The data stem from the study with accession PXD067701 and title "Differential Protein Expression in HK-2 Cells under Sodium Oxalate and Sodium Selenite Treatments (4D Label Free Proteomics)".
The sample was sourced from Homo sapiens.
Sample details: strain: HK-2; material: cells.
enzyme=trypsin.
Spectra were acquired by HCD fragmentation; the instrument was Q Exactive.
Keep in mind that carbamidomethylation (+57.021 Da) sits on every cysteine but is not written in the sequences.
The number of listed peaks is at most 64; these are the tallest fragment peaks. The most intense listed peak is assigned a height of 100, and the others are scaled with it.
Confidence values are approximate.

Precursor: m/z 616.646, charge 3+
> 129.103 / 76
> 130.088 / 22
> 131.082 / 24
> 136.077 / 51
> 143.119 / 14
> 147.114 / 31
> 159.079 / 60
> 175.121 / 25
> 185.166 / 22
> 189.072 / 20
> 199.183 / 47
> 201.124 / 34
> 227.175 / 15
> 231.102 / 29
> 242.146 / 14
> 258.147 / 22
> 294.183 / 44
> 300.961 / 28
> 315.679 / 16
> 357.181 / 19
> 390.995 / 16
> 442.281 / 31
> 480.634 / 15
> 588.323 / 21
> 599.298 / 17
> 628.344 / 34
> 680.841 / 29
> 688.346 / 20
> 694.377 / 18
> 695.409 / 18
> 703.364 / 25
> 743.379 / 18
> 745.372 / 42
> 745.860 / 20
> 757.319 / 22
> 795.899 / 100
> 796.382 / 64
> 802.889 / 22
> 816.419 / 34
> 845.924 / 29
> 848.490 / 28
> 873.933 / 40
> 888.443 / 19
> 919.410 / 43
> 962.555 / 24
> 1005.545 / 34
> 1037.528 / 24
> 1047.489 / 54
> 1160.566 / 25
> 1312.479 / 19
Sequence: TGVTEEALKEFSMMFK [99%]
Modifications: none; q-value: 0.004; Species: Homo sapiens; Observed mass: 1846.916 Da; Termini: one end was not made by the enzyme; Order not shown by the fragments: E6-K9, E10-M14
Fragment annotation:
> 129.103 / 76 y1-H2O
> 130.088 / 22 y1-NH3
> 131.082 / 24 a2
> 136.077 / 51 unassigned
> 143.119 / 14 unassigned
> 147.114 / 31 y1
> 159.079 / 60 b2
> 175.121 / 25 unassigned
> 185.166 / 22 unassigned
> 189.072 / 20 unassigned
> 199.183 / 47 unassigned
> 201.124 / 34 unassigned
> 227.175 / 15 unassigned
> 231.102 / 29 unassigned
> 242.146 / 14 unassigned
> 258.147 / 22 b3
> 294.183 / 44 y2
> 300.961 / 28 unassigned
> 315.679 / 16 unassigned
> 357.181 / 19 unassigned
> 390.995 / 16 unassigned
> 442.281 / 31 unassigned
> 480.634 / 15 unassigned
> 588.323 / 21 unassigned
> 599.298 / 17 unassigned
> 628.344 / 34 unassigned
> 680.841 / 29 y11²⁺
> 688.346 / 20 unassigned
> 694.377 / 18 unassigned
> 695.409 / 18 unassigned
> 703.364 / 25 unassigned
> 743.379 / 18 unassigned
> 745.372 / 42 y12²⁺
> 745.860 / 20 unassigned
> 757.319 / 22 unassigned
> 795.899 / 100 unassigned
> 796.382 / 64 unassigned
> 802.889 / 22 unassigned
> 816.419 / 34 unassigned
> 845.924 / 29 unassigned
> 848.490 / 28 unassigned
> 873.933 / 40 y15²⁺
> 888.443 / 19 unassigned
> 919.410 / 43 y7
> 962.555 / 24 unassigned
> 1005.545 / 34 unassigned
> 1037.528 / 24 unassigned
> 1047.489 / 54 unassigned
> 1160.566 / 25 unassigned
> 1312.479 / 19 unassigned